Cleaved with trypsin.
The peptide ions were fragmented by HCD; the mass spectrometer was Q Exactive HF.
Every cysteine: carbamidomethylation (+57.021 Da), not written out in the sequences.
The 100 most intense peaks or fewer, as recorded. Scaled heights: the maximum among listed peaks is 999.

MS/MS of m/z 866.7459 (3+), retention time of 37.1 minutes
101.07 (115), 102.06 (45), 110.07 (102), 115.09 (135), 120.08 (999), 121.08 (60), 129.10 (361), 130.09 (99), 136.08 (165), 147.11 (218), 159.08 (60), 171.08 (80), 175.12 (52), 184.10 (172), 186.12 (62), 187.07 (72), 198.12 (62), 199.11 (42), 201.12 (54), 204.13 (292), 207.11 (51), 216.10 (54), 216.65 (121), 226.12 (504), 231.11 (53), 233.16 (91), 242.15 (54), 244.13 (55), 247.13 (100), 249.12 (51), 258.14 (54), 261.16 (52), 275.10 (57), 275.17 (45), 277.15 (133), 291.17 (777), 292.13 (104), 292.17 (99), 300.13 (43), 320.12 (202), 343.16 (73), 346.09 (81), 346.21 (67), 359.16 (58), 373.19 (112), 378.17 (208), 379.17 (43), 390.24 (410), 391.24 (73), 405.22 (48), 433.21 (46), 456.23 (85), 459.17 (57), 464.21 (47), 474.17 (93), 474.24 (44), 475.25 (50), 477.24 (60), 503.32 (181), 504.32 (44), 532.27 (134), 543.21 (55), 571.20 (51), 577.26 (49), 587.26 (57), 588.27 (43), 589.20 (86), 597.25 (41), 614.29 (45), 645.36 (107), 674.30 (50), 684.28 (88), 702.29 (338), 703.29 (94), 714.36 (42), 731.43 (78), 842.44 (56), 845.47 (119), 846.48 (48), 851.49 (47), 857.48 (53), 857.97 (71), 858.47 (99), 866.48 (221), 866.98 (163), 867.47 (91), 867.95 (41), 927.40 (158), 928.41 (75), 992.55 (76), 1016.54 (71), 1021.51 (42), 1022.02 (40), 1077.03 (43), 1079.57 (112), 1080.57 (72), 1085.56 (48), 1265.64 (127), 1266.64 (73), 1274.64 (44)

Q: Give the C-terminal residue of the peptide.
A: That is lysine (K).

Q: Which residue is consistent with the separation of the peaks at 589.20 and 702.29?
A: A difference of 113.09 is observed; it matches leucine or isoleucine (L/I), residue mass 113.08.

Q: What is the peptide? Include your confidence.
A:
#1 DKDDDLPQFTSAGESFNK[Succinyl]LVSGK (confidence 99%)

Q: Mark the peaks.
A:
120.08: Imm-F
291.17: y3
226.12: b2-H2O
390.24: y4
129.10: y1-H2O
702.29: b6
204.13: y2
147.11: y1
503.32: y5
927.40: b8
1265.64: y11
845.47: y7
101.07: Imm-Q
373.19: int. PQF
1079.57: y9
292.17: y3 iso1
130.09: y1-NH3
703.29: b6 iso1
684.28: b6-H2O
589.20: b5
346.09: int. DDD
171.08: b3-H2O^2+
731.43: y6
992.55: y8
928.41: b8 iso1
391.24: y4 iso1
343.16: int. NK[Succinyl]
1266.64: y11 iso1
187.07: int. GE
1080.57: y9 iso1
186.12: y2-H2O
121.08: Imm-F iso1
159.08: int. SA
359.16: b3
459.17: int. DDDL
244.13: b2
216.10: int. SAG
231.11: int. FT-H2O
249.12: int. FT
571.20: b5-H2O
674.30: a6
577.26: int. SFNK[Succinyl]
846.48: y7 iso1
464.21: b8^2+
102.06: Imm-E
504.32: y5 iso1

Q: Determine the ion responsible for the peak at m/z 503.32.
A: The identity of the m/z 503.32 peak is y5: the last 5 residues (LVSGK), charge 1+.

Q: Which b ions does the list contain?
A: b2, b3, b5, b6 and b8.

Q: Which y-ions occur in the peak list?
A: y1, y2, y3, y4, y5, y6, y7, y8, y9 and y11.

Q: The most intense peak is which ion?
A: The identity of the m/z 120.08 peak is Imm-F: the immonium ion of phenylalanine.